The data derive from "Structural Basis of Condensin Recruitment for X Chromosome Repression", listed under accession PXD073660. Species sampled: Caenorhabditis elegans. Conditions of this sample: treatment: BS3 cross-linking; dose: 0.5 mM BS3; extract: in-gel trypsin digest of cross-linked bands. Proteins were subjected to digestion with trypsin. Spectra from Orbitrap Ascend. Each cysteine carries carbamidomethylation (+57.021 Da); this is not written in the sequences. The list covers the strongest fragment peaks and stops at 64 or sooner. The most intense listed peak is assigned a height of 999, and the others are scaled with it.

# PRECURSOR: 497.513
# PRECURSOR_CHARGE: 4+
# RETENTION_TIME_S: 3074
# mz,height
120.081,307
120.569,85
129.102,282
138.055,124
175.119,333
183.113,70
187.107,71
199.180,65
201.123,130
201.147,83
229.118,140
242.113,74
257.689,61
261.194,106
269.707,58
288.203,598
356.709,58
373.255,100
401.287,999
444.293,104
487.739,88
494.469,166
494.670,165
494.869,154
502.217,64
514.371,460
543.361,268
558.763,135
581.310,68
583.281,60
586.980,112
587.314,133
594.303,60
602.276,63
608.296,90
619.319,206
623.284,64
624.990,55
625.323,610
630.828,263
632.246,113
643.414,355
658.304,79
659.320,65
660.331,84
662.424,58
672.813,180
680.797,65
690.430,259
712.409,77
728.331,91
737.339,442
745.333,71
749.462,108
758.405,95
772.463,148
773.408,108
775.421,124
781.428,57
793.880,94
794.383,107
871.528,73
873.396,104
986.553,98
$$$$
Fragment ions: [(175.12, "y1"), (288.20, "y2"), (401.29, "y3"), (201.15, "y3²⁺"), (514.37, "y4"), (257.69, "y4²⁺"), (643.41, "y5"), (772.46, "y6"), (871.53, "y7"), (986.55, "y8"), (758.41, "y13²⁺"), (586.98, "y15³⁺"), (625.32, "y16³⁺"), (229.12, "b2"), (658.30, "b6"), (745.33, "b7"), (873.40, "b8"), (558.76, "b10²⁺"), (608.30, "b11²⁺"), (672.81, "b12²⁺"), (737.34, "b13²⁺"), (793.88, "b14²⁺"), (728.33, "b13-H2O²⁺"), (201.12, "a2"), (587.31, "y15³⁺ iso1"), (794.38, "b14²⁺ iso1")]
Call: IDDKDASQKDVQ[+0.9840]ELLLR [0.99]
Modified residues: deamidation on Q12; Molecular formula: C84H143N23O32; Intensity explained: 57%; Cleavages seen: 14 of 16; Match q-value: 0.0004; Protein: Chromosome condensation protein dpy-27 (dpy-27, P48996); Location: 208-224